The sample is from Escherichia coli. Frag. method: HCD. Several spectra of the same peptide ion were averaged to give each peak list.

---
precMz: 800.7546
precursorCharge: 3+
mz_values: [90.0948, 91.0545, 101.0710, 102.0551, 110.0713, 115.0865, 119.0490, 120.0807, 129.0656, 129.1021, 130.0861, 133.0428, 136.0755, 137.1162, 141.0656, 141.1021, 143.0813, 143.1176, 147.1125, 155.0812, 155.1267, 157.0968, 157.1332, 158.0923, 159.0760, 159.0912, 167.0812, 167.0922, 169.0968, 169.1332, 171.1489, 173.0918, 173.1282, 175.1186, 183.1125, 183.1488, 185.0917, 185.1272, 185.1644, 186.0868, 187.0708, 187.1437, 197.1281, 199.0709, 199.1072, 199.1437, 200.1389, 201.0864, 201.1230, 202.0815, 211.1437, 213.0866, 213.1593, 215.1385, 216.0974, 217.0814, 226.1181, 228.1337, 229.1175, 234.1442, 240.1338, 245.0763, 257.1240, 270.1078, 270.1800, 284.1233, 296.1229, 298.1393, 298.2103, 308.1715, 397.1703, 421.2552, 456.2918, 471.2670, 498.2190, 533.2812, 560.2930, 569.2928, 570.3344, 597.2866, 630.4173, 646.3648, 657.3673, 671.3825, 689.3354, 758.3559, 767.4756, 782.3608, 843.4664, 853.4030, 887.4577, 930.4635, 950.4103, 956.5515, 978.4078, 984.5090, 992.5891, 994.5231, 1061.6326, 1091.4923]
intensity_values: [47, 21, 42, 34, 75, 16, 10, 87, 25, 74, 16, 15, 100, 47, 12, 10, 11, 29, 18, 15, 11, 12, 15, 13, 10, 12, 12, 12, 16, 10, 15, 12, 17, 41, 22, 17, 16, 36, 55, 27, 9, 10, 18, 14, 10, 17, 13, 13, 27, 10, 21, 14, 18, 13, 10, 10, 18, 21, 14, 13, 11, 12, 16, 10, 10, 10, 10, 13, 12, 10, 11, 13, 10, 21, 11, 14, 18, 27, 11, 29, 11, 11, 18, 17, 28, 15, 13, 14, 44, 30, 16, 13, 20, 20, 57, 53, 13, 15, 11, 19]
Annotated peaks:
147.1125: y1
234.1442: y2
630.4173: y6
767.4756: y7
992.5891: y9
570.3344: y10^2+
994.5231: y17^2+
560.2930: b5
689.3354: b6
978.4078: b8
1091.4923: b9
129.1021: y1-H2O
130.0861: y1-NH3
950.4103: a8
101.0710: imm(Q)
102.0551: imm(E)
110.0713: imm(H)
120.0807: imm(F)
133.0428: imm(C(cam))
First choice: RQAGFEC[Carbamidomethyl]EIVAFPQHGLLLSK
Confidence: 99%
Calculated mass: 2399.2420 Da
Backbone bonds with an ion: 11 of 20
Protein: Uncharacterized protein YahJ (yahJ, P77554)
Position in protein: 206-226
Taxon: Escherichia coli
Order not fixed by the main ion series: R1-G4, C7-E8, V10-A11, P13-Q14, G16-L19